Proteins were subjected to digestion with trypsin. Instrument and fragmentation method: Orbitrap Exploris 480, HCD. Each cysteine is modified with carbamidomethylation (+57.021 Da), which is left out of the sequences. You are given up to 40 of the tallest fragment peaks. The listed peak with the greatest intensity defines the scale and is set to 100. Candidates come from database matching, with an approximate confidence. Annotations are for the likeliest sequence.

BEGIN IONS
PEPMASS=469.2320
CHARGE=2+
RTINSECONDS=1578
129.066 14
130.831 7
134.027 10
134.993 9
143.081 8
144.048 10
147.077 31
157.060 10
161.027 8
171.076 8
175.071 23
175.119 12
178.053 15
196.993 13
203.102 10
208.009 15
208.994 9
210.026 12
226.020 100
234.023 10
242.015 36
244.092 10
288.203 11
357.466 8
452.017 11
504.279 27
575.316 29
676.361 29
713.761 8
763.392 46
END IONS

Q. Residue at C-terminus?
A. Residue: arginine (R).

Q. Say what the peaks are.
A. 175.119 = y1 +R, 288.203 = y2 +I, 504.279 = y4 +SE, 575.316 = y5 +A, 676.361 = y6 +T, 763.392 = y7 +S, 175.071 = b2 +SS, 157.060 = b2-H2O, 244.092 = b3-H2O, 147.077 = a2

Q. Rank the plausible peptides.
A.
* SSSTASEIR - very high

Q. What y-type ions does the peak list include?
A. y1, y2, y4, y5, y6 and y7.

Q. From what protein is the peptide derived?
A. (rape) hypothetical protein (DARMORV10_C08P18480.1, A0A816U473, Brassica napus), residues 86 to 94; it is shared, with other genes numbering 1.

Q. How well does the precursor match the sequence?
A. Error in ppm: -1.9 (calculated m/z 469.2329).